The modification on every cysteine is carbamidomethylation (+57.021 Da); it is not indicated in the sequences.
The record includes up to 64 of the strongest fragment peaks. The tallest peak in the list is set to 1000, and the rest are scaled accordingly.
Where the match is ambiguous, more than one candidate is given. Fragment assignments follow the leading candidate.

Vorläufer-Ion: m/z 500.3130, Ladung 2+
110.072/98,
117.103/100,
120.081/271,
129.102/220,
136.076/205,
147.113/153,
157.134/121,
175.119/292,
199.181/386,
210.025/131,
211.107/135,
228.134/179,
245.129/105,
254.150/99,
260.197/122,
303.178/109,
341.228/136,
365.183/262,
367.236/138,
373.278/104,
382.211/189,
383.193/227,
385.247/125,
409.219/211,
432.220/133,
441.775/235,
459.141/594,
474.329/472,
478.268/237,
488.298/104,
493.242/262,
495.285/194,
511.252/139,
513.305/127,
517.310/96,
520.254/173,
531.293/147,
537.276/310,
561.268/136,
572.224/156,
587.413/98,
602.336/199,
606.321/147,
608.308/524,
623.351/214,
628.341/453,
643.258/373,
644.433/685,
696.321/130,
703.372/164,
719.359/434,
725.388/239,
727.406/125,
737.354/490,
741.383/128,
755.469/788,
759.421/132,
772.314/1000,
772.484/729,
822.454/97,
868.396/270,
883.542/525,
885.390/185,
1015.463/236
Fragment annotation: {"147.113": "y1 +K", "260.197": "y2 +I", "373.278": "y3 +L", "474.329": "y4 +T", "587.413": "y5 +I", "644.433": "y6 +G", "228.134": "b2 +VQ", "129.102": "y1-H2O", "755.469": "y7-NH3", "441.775": "y8-H2O^2+", "211.107": "b2-NH3", "385.247": "internal GITL"}
Top hit: VQQGITLIK
Match probability: 99%
PTMs: none; Molecular formula: C45H82N12O13; Monoisotopic mass: 998.6124 Da; Bond coverage: 7 of 8; Protein match: Anaphase-promoting complex subunit 4 WD40 domain-containing protein (PPAR00522_LOCUS19662, A0A7S0VRF7); Protein positions: 298-306; Precursor neutral mass: 998.611 Da; Order not shown by the fragments: V1-Q2

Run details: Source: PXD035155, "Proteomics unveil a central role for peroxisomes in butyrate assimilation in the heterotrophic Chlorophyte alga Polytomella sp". organism=Polytomella sp. SAG 198.80. Sample conditions: strain: SAG 198.80; material: cells; medium: HBP medium with butyrate (1 gC/L); time: exponential growth phase. Digested with trypsin. Recorded on Q Exactive HF.